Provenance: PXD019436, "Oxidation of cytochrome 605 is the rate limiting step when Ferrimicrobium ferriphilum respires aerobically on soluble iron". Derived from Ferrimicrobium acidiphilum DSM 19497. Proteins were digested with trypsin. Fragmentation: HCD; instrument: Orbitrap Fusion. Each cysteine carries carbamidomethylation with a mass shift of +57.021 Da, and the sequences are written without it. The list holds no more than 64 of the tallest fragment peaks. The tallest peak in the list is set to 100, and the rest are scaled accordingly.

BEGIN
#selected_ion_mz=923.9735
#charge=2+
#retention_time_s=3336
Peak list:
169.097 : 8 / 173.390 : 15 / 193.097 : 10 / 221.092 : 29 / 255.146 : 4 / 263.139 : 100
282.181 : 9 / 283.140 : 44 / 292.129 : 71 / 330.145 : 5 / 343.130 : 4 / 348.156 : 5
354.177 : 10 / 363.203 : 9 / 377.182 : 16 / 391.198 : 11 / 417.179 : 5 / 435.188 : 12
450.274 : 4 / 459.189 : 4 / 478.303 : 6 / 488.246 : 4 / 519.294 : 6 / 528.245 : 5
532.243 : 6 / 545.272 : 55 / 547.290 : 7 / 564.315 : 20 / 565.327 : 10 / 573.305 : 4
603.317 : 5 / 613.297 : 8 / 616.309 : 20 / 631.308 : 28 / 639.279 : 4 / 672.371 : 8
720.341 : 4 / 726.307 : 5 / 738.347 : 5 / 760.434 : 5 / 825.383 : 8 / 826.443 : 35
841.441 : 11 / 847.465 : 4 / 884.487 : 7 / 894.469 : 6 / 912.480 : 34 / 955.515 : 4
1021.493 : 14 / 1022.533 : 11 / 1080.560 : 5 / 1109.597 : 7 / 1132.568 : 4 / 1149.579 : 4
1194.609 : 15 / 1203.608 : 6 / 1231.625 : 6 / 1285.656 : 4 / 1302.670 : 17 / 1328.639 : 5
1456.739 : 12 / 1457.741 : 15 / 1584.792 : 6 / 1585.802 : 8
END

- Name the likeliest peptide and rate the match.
  1) GYAVPSYSPVPLAPANPF 0.99

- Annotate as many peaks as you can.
  169.097 internal AP
193.097 a2
221.092 b2
263.139 y2
282.181 internal PLA
283.140 internal PAN
292.129 b3
330.145 internal PSY-H2O
348.156 internal PSY
354.177 internal APAN
363.203 a4
377.182 y3
391.198 b4
435.188 internal PSYS
450.274 internal PLAPA
478.303 internal PVPLA
488.246 b5
528.245 y5-NH3
532.243 internal PSYSP
545.272 y5
564.315 internal PLAPAN
616.309 y6
631.308 internal PSYSPV
720.341 b7-H2O
738.347 b7
825.383 b8
826.443 y8
1021.493 b10
1109.597 y11
1231.625 b12
1302.670 b13
1456.739 y14
1457.741 y14 M+1
1584.792 b16
1585.802 b16 M+1

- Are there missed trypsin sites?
  There are none.

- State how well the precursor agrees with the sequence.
  Theoretical m/z = 923.9723, thus error = +1.3 ppm.

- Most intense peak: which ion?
  m/z 263.139, ion y2, the last 2 residues (PF), charge 1+.